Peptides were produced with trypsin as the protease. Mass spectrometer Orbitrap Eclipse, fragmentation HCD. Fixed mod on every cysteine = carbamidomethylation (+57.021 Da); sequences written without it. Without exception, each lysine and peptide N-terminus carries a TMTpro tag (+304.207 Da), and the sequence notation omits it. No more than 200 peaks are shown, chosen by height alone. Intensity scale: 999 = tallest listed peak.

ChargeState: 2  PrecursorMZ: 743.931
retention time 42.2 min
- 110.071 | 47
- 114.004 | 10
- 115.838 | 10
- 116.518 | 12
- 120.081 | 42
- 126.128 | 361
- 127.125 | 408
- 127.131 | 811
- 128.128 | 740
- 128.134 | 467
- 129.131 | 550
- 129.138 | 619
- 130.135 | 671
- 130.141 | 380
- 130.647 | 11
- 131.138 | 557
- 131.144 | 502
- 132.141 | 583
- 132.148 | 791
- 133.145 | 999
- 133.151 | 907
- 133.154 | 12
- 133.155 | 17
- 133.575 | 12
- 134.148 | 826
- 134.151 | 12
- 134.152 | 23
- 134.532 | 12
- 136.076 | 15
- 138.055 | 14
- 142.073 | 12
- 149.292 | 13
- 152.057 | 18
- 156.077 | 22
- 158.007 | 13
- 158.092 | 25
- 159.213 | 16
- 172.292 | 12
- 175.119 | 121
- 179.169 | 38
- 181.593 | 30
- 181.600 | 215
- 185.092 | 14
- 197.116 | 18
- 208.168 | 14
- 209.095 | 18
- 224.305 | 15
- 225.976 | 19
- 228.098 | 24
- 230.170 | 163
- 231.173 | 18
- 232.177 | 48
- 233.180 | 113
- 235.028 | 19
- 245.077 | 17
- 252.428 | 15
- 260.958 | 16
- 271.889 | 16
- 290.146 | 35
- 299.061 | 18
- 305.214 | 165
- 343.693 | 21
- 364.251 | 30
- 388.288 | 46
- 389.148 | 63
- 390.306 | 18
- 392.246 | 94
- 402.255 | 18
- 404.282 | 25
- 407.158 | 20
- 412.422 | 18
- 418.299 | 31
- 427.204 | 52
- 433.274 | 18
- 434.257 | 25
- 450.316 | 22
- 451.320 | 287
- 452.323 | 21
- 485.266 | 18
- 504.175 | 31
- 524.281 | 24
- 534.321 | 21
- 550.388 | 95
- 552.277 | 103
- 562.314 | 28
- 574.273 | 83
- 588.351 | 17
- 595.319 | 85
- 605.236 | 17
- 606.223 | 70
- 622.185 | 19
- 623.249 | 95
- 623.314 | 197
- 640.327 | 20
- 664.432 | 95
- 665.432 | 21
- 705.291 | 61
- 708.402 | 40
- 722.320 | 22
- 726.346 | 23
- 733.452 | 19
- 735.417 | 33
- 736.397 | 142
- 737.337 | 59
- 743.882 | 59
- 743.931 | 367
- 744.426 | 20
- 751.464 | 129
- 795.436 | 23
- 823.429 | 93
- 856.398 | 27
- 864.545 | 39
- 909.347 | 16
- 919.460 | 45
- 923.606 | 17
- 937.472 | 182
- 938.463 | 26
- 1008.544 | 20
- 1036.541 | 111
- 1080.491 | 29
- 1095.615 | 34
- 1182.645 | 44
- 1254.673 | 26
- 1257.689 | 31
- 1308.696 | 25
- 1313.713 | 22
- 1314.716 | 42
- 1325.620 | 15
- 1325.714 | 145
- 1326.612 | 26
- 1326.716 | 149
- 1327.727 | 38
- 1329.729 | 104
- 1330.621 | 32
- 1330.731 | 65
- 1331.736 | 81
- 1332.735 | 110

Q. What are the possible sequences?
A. SCALSNVK
How sure: 0.99
Alternative assignments: -

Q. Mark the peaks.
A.
- reporter ion, 126.128
- reporter ion, 127.125
- reporter ion, 127.131
- reporter ion, 128.128
- reporter ion, 128.134
- reporter ion, 129.131
- reporter ion, 129.138
- reporter ion, 130.135
- reporter ion, 130.141
- reporter ion, 131.138
- reporter ion, 131.144
- reporter ion, 132.141
- reporter ion, 132.148
- reporter ion, 133.145
- reporter ion, 133.151
- reporter ion, 133.154
- reporter ion, 133.155
- reporter ion, 134.148
- reporter ion, 134.151
- reporter ion, 134.152
- tag ion, 305.214
- a(1), 364.251
- b(1), 392.246
- y(1), 451.320
- y(1) iso1, 452.323
- a(2), 524.281
- y(2), 550.388
- b(2), 552.277
- a(3), 595.319
- b(3), 623.314
- y(3), 664.432
- y(3) iso1, 665.432
- a(4), 708.402
- y(4)-H2O, 733.452
- parent-NH3^2, 735.417
- b(4), 736.397
- parent^2, 743.931
- y(4), 751.464
- a(5), 795.436
- b(5), 823.429
- y(5), 864.545
- b(6)-H2O, 919.460
- b(6), 937.472
- a(7), 1008.544
- b(7), 1036.541
- y(7), 1095.615

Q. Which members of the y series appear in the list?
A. y1, y2, y3, y4, y5 and y7.